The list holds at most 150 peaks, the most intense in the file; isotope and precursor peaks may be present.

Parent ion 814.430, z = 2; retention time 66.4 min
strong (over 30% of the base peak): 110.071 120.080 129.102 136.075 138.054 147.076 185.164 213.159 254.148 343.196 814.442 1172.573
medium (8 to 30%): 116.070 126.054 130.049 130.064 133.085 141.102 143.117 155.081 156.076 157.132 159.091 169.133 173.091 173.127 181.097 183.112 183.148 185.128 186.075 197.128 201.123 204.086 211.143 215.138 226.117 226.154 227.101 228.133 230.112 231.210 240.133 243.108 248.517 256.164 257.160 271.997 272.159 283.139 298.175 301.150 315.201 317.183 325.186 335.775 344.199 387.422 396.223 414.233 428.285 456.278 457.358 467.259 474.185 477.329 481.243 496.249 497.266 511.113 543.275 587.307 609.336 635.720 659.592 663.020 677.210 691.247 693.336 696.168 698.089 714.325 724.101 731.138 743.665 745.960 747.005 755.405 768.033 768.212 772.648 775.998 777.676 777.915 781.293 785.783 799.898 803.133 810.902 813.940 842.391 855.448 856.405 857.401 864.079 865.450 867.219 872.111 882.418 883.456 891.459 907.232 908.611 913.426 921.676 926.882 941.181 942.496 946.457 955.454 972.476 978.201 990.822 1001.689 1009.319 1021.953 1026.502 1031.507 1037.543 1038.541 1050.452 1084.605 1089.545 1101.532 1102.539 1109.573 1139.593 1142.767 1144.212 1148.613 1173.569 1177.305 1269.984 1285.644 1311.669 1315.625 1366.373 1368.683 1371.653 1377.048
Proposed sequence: LSAAIAAM[+15.9949]QKFYGLQ
Confidence: 99%
Lower-ranked matches: -
Bond coverage: 11 of 14
From protein: Matrix metalloproteinase-14 (MMP14, P50281)
Protein positions: 61-75
Protein's organism: Homo sapiens
Residues whose order the peaks leave open: L1-S2, A7-M8, K10-F11
Fragment matches: [(120.08, "imm F"), (130.05, "y1-NH3"), (136.08, "imm Y"), (147.08, "y1"), (173.13, "a2"), (183.11, "b2-H2O"), (201.12, "b2"), (230.11, "internal-SAA"), (254.15, "b3-H2O"), (256.16, "internal-AAI"), (272.16, "b3"), (315.20, "a4"), (317.18, "y3"), (325.19, "b4-H2O"), (343.20, "b4"), (344.20, "b4 isotope"), (428.29, "a5"), (456.28, "b5"), (481.24, "internal-FYGL"), (496.25, "internal-KFYG"), (755.41, "y6"), (883.46, "y7"), (1037.54, "y9-CH4SO"), (1038.54, "y9-CH4SO isotope"), (1084.61, "b11-CH4SO"), (1101.53, "y9"), (1102.54, "y9 isotope"), (1148.61, "b11"), (1172.57, "y10"), (1173.57, "y10 isotope"), (1285.64, "y11"), (1311.67, "b12"), (1368.68, "b13")]

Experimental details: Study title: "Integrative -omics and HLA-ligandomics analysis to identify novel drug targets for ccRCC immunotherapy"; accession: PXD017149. The sample was obtained from Homo sapiens. Sample details: material: tumor tissue; clinical group: clear cell renal cell carcinoma; extract: HLA class II peptides (Tü39 and L243 immunoprecipitation). The analysis was done without digesting the sample with a protease. Tandem mass spectra were obtained on LTQ Orbitrap by means of HCD fragmentation.